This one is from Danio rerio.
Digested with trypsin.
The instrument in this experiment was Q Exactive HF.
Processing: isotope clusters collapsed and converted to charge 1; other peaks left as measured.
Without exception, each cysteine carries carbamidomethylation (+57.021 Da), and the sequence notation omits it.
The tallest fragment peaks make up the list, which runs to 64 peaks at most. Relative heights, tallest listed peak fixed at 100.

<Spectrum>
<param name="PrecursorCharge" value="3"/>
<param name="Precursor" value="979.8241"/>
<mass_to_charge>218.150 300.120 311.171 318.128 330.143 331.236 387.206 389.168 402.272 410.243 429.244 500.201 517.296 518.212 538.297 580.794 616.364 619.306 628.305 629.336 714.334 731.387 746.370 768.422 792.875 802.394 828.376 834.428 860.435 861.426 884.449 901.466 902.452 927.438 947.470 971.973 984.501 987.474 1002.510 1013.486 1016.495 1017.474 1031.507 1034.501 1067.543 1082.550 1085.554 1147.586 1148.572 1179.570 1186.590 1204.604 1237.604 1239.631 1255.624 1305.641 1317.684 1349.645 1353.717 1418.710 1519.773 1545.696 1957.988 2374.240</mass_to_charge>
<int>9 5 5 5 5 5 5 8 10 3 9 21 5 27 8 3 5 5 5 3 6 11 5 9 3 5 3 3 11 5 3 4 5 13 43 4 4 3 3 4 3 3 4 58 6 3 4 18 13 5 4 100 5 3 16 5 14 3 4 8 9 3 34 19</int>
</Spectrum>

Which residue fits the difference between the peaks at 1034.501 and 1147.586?
It works out to 113.085, which fits leucine or isoleucine (L/I) (residue mass 113.084).

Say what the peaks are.
y2 218.150 | y3 331.236 | y4 402.272 | y5 517.296 | y6 616.364 | y7 731.387 | y8 860.435 | y9 947.470 | y10 1034.501 | y11 1147.586 | y12 1204.604 | y13 1317.684 | y14 1418.710 | y15 1519.773 | b3 318.128 | b4 389.168 | b5 518.212 | b7 714.334 | b8 828.376 | b9 927.438 | b12 1255.624 | y10-H2O 1016.495 | y10-NH3 1017.474 | y12-H2O 1186.590 | b3-H2O 300.120 | b5-H2O 500.201 | b12-H2O 1237.604 | internal-PVN 311.171 | internal-PVNV 410.243 | internal-PVNVQ 538.297

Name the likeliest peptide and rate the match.
  TSEAEPVNVQSLYTTLGLSSEDVDALAK - 99%

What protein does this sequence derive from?
Uncharacterized protein isoform X1 (zgc:152816, A0AC58JKZ5), residues 12 to 39; number of other genes with the same peptide: 1.

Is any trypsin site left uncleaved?
None.